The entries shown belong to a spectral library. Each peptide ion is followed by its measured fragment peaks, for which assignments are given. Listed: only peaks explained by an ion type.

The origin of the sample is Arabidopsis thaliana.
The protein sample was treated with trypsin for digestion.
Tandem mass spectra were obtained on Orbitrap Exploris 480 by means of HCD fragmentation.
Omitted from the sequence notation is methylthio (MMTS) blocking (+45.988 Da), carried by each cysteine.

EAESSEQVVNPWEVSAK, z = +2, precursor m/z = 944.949
1559.778 (12) "y14"
1472.736 (14) "y13"
1385.711 (14) "y12"
1256.669 (27) "y11"
1239.649 (13) "y11-NH3"
1128.610 (41) "y10"
1029.541 (80) "y9"
930.471 (82) "y8"
913.451 (8) "y8-NH3"
860.364 (12) "b8"
842.354 (15) "b8-H2O"
816.428 (100) "y7"
761.298 (17) "b7"
743.285 (6) "b7-H2O"
719.374 (7) "y6"
633.240 (7) "b6"
615.227 (10) "b6-H2O"
599.286 (5) "int. PWEVS"
533.295 (23) "y5"
527.227 (13) "int. NPWE"
512.253 (14) "int. PWEV"
504.196 (6) "b5"
486.184 (12) "b5-H2O"
432.176 (10) "int. SSEQ"
417.163 (6) "b4"
413.184 (20) "int. PWE"
404.252 (32) "y4"
399.153 (23) "b4-H2O"
345.141 (11) "int. SEQ"
330.131 (17) "b3"
312.120 (23) "b3-H2O"
305.183 (39) "y3"
288.120 (5) "int. AES"
284.141 (6) "int. PW"
258.109 (9) "int. EQ"
240.099 (7) "int. EQ-H2O"
218.151 (10) "y2"
217.083 (19) "int. ES"
201.088 (32) "b2"
199.072 (13) "int. ES-H2O"
189.088 (5) "int. ES-CO"
183.077 (29) "b2-H2O"
173.093 (18) "a2"
147.113 (13) "y1"
130.087 (5) "y1-NH3"
129.102 (9) "y1-H2O"
Certainty: 0.99

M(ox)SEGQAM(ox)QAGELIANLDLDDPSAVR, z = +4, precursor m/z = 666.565
1265.516 (19) "b12"
1201.527 (14) "b12-CH4SO"
1152.436 (25) "b11"
1100.563 (15) "y10"
987.475 (47) "y9"
872.457 (35) "y8"
854.429 (20) "y8-H2O"
759.363 (48) "y7"
644.337 (23) "y6"
620.237 (31) "b6"
529.310 (100) "y5"
432.258 (16) "y4"
300.156 (17) "int. GEL"
235.076 (16) "b2"
175.120 (29) "y1"
Certainty: 0.99

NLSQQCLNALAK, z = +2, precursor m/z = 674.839
1121.547 (44) "y10"
1104.524 (6) "y10-NH3"
1034.519 (12) "y9"
1017.488 (11) "y9-NH3"
906.456 (23) "y8"
889.430 (11) "y8-NH3"
778.396 (25) "y7"
629.399 (10) "y6"
516.315 (15) "y5"
448.170 (6) "int. CLNA"
402.272 (9) "y4"
344.158 (5) "int. SQQ"
331.235 (6) "y3"
315.168 (6) "b3"
299.172 (5) "int. LNA"
297.156 (6) "b3-H2O"
228.135 (40) "b2"
218.150 (15) "y2"
216.099 (9) "int. SQ"
211.108 (7) "b2-NH3"
201.124 (5) "y2-NH3"
200.140 (100) "a2"
147.113 (14) "y1"
130.087 (7) "y1-NH3"
129.103 (13) "y1-H2O"
Certainty: 0.99

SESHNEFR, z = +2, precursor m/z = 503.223
789.366 (84) "y6"
702.333 (35) "y5"
684.262 (10) "b6"
565.275 (100) "y4"
555.218 (8) "b5"
548.249 (9) "y4-NH3"
468.185 (8) "int. ESHN"
451.233 (13) "y3"
450.703 (14) "y7-H2O^2+"
395.187 (68) "y6^2+"
386.182 (15) "y6-H2O^2+"
351.671 (54) "y5^2+"
322.189 (51) "y2"
283.141 (36) "y4^2+"
217.083 (40) "b2"
189.088 (65) "a2"
175.119 (28) "y1"
120.081 (8) "immonium F"
Certainty: 0.99

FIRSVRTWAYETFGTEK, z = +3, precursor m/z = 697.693
1101.605 (11) "b9-NH3 iso1"
1100.600 (10) "b9-NH3"
1045.482 (13) "y9"
972.988 (84) "b16^2+"
908.966 (66) "b15^2+ iso1"
908.463 (50) "b15^2+"
907.450 (22) "y15-NH3^2+"
899.456 (50) "b15-H2O^2+"
857.940 (76) "b14^2+"
843.486 (14) "b7-NH3"
837.912 (10) "y14^2+"
829.429 (32) "b13^2+"
811.387 (9) "y7"
755.895 (66) "b12^2+"
746.892 (17) "b12-H2O^2+"
705.372 (56) "b11^2+"
692.026 (100) "prec-NH3^3+"
691.692 (61) "prec-H2O^3+"
682.342 (11) "y6"
640.850 (14) "b10^2+"
559.318 (8) "b9^2+"
434.225 (21) "y4"
417.265 (12) "b3"
416.216 (11) "y4-H2O"
380.235 (10) "b6^2+"
377.204 (13) "y3"
288.135 (9) "int. TW"
276.156 (21) "y2"
258.146 (57) "y2-H2O"
233.165 (21) "a2"
231.098 (12) "int. ET"
159.092 (13) "immonium W"
147.113 (97) "y1"
136.076 (22) "immonium Y"
130.087 (68) "y1-NH3"
129.103 (56) "y1-H2O"
120.081 (73) "immonium F"
Certainty: 0.99